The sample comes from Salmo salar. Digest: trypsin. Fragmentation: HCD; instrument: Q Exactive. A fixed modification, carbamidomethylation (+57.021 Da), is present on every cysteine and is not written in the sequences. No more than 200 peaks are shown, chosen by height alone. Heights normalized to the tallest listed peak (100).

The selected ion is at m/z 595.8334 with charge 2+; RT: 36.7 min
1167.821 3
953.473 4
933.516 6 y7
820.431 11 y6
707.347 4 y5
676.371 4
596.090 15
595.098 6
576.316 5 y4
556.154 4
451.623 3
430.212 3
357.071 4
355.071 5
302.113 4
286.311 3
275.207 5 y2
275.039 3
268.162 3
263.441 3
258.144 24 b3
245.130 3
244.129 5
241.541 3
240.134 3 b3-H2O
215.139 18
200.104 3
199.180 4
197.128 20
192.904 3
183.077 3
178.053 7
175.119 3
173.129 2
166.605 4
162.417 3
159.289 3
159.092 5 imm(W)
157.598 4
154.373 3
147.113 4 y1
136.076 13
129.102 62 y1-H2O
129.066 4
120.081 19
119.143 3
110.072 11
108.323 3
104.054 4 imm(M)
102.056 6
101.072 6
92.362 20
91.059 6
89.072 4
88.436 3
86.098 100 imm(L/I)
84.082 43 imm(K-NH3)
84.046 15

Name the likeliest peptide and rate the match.
SGLILMWDKK 0.99